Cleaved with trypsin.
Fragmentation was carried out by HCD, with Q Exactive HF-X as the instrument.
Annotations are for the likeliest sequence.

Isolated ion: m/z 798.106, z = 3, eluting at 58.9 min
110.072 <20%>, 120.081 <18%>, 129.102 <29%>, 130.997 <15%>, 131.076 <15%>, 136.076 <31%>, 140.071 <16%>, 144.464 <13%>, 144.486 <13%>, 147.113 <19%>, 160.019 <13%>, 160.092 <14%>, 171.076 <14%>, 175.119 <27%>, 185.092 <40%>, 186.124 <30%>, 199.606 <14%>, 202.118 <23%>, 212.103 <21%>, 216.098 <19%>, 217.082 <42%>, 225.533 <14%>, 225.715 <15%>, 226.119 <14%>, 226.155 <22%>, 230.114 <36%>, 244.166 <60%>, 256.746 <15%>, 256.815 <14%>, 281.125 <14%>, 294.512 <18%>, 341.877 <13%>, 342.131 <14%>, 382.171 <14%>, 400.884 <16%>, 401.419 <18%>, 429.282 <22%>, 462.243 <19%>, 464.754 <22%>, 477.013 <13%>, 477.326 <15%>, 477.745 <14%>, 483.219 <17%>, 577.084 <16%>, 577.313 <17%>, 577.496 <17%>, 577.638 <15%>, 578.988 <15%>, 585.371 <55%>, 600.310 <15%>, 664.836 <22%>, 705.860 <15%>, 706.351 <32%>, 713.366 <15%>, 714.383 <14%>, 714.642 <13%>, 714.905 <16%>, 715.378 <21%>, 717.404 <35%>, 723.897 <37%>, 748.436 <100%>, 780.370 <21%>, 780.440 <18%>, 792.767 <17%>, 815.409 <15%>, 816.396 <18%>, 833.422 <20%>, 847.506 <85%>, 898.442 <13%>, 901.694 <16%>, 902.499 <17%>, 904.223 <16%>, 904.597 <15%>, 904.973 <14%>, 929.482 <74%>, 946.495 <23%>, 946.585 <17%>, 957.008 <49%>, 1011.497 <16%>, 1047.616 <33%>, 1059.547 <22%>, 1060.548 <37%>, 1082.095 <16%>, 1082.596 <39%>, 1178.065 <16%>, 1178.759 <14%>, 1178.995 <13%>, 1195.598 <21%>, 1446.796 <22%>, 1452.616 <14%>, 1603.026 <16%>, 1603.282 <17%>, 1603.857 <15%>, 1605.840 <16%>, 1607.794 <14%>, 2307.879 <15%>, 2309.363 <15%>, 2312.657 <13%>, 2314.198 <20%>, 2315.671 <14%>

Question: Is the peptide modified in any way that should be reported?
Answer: Negative.

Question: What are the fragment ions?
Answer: 147.113 [y1 +K] | 244.166 [y2 +P] | 429.282 [y4 +GK] | 585.371 [y6 +GV] | 748.436 [y7 +Y] | 847.506 [y8 +V] | 946.585 [y9 +V] | 1047.616 [y10 +T] | 1446.796 [y14] | 723.897 [y14^2+] | 780.440 [y15^2+ +L] | 1082.095 [y21^2+] | 230.114 [b2 +QT] | 833.422 [b8] | 129.102 [y1-H2O] | 226.155 [y2-H2O] | 714.905 [y14-H2O^2+] | 715.378 [y14-NH3^2+] | 212.103 [b2-H2O] | 815.409 [b8-H2O] | 816.396 [b8-NH3] | 929.482 [b9-NH3] | 464.754 [b9-H2O^2+] | 664.836 [b13-NH3^2+] | 202.118 [a2] | 462.243 [int PQVH] | 110.072 [imm H] | 136.076 [imm Y] | 1082.596 [y21^2+ isotope]

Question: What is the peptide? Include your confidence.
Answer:
  QTPQVHAALPSNTTVVYGVGKPK (confidence 99%)

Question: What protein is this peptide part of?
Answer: Nascent polypeptide-associated complex subunit beta (A0A0F7SK58), residues 71 to 93.

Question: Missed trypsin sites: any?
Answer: There are none.